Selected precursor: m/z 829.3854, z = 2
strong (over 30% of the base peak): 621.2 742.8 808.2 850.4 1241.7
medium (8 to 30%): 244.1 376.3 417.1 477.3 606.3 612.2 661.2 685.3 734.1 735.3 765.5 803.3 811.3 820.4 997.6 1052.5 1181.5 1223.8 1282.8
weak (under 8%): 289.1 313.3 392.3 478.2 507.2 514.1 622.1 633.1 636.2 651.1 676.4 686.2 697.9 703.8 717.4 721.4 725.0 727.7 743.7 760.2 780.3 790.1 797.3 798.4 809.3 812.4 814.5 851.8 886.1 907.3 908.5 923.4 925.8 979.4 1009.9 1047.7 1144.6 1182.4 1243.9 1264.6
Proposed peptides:
#1 (ac)-MDQPFFDEETK(tmt) 99%
Mods: acetylation on the N-terminus and a TMT 6/10/11-plex tag on K11
Elemental formula: C71[13C]4H109N14[15N]O25S
Calculated monoisotopic mass: 1656.7544 Da
Error: +1.1 ppm
Matched intensity: 71%
Bond coverage: 10 of 10
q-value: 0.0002
Protein match: Uncharacterized protein (PAPYR_10317, A0ABQ8U800)
Protein positions: 1-11
Taxon: Paratrimastix pyriformis
Ions assigned: 289.1 = b2, 376.3 = y1, 417.1 = b3, 477.3 = y2, 478.2 = y2 isotope, 514.1 = b4, 606.3 = y3, 621.2 = y8++, 661.2 = b5, 685.3 = y9++, 717.4 = y4-H2O, 735.3 = y4, 742.8 = y10++, 808.2 = b6, 809.3 = b6 isotope, 820.4 = parent-H2O++, 850.4 = y5, 923.4 = b7, 979.4 = y6-H2O, 997.6 = y6, 1052.5 = b8, 1144.6 = y7, 1181.5 = b9, 1182.4 = b9 isotope, 1241.7 = y8, 1264.6 = b10-H2O

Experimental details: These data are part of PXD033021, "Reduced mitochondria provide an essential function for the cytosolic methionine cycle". Sampled organism(s): Paratrimastix pyriformis. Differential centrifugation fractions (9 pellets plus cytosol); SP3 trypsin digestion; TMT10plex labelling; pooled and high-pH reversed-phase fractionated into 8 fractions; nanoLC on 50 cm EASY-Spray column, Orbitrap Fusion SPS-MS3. Recorded for this sample: material: cells; tmt channels: differential centrifugation subcellular fractions (LOPIT). Digest: trypsin. Measured on Orbitrap Fusion (CID). Expect fragment mass errors of up to 0.5 m/z.